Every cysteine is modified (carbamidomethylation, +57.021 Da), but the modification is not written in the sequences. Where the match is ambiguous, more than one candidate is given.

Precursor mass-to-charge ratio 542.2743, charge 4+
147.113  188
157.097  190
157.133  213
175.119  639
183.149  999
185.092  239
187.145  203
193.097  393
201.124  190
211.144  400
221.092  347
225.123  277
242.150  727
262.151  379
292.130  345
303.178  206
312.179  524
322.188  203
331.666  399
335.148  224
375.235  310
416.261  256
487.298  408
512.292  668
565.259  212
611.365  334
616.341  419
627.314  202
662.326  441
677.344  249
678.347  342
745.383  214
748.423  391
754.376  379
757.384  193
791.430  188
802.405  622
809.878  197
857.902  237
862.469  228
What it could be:
- IQPLPSYDDQNFHVHISR (confidence 90%)
Share of listed intensity explained: 29%
Cleavages seen: 8 of 17
Order taken from the database: I1-Q2, P3-L4, P5-F12
Fragment annotation:
175.119,y1
225.123,b2-17
242.150,b2
262.151,y2
375.235,y3
512.292,y4
611.365,y5
748.423,y6
857.902,y14^2

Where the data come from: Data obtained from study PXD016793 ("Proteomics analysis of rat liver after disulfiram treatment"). Sample source (organism): Rattus norvegicus. The sample: strain: Sprague-Dawley; material: liver; treatment: disulfiram; dose: 100 mg/kg body weight; medium: standard diet; time: 12 weeks. Proteins were digested with trypsin. Fragment spectra were generated by HCD and measured on Q Exactive.